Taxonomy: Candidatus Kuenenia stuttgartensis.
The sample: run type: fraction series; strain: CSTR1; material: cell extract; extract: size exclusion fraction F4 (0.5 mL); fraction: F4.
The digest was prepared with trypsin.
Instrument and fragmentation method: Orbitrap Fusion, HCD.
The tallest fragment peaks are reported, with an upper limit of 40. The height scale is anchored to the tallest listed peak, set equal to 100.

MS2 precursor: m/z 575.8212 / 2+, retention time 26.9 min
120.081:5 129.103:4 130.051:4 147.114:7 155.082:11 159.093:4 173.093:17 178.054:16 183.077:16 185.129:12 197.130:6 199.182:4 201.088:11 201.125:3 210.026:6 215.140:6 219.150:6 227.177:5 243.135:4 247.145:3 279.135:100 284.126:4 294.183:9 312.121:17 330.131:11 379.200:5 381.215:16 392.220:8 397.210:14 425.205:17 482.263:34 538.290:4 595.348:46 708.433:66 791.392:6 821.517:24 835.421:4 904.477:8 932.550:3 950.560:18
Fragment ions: y6 708.433 | y5 595.348 | y4 482.263 | y7 821.517 | y8 950.560 | b4-H2O 425.205 | b3-H2O 312.121 | a2 173.093 | b2-H2O 183.077 | y3 381.215 | b2 201.088 | b3 330.131 | y2 294.183 | y1 147.114 | int(LT) 215.140 | int(LT-H2O) 197.130 | immonium F 120.081 | int(IL) 227.177 | y1-H2O 129.103 | int(EI) 243.135 | int(IL-CO) 199.182 | b5-H2O 538.290 | y8-H2O 932.550
Match: EAEILLTSFK - almost certain, 99%
Calculated mass: 1149.6281 Da
Matched intensity: 62%
Cleavages seen: 8 of 9
Order not shown by the fragments: E1-A2